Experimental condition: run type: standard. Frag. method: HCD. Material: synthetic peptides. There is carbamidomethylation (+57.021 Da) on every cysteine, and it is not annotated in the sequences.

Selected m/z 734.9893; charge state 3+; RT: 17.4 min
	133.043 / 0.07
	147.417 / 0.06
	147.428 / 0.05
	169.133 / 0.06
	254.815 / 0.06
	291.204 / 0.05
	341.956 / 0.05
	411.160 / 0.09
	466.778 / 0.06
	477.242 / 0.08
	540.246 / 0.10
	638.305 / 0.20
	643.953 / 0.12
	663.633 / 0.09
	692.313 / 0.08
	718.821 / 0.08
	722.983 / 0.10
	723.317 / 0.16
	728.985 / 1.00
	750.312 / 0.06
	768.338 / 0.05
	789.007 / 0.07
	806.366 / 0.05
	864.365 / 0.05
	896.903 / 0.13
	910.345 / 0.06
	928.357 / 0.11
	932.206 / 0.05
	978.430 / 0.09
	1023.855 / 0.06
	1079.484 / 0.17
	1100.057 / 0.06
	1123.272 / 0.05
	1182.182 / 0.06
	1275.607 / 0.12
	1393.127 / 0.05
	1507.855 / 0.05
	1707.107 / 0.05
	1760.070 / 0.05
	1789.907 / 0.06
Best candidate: ESGHGNSVCPVTSNYHSSQR
Match confidence: very likely, 90%
PTMs: only the fixed ones
Calculated mass: 2201.9508 Da
Precursor error: -2.2 ppm
Matched intensity: 56%
Fragment matches:
133.043 immonium C(cam)
411.160 b4
477.242 y4
540.246 y9(2+)
638.305 y11(2+)
728.985 parent-H2O(3+)
750.312 b8-H2O
896.903 y16(2+)
910.345 b9-H2O
928.357 b9
978.430 y8
1079.484 y9
1275.607 y11